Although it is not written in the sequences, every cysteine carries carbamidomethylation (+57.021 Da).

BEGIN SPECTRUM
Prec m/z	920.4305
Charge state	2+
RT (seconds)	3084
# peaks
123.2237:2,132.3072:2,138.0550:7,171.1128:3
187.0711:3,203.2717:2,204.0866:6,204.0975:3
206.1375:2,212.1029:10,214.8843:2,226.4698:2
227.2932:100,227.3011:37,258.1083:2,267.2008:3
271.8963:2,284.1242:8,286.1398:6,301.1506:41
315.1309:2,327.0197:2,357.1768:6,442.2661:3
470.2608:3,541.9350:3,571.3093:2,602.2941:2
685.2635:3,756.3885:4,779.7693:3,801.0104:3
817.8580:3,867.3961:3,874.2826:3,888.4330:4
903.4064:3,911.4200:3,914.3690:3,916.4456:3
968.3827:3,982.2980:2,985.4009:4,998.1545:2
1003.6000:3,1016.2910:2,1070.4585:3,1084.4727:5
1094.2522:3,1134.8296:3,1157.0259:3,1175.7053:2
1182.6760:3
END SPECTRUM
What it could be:
1) VADALTNAVAHVDDM[Oxidation]PNA	0.90
2) VADALTNAVAH[Oxidation]VDDMPNA	0.05
Chemical formula: C76H122N22O29S | Precursor error: -0.2 ppm | Observed mass: 1838.846 Da | Residues the ladder does not order: V1-A2, N7-A8, H11-M15, N17-A18
Ions assigned (best match): 171.11 = b2, 187.07 = y2-NH3, 204.10 = y2, 258.11 = internal ADA, 284.12 = y3-NH3, 286.14 = b3, 301.15 = y3, 357.18 = b4, 442.27 = a5, 470.26 = b5, 571.31 = b6, 756.39 = b8, 867.40 = b17-NH3 2+, 888.43 = p-CH4SO 2+, 911.42 = p-H2O 2+, 914.37 = y8, 968.38 = y9-NH3, 985.40 = y9, 1084.47 = y10

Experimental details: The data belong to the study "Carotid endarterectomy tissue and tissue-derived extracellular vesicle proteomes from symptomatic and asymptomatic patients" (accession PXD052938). Material from Homo sapiens was analysed. Digestion was done with trypsin. Instrument: Orbitrap Exploris 480 (fragmentation by HCD).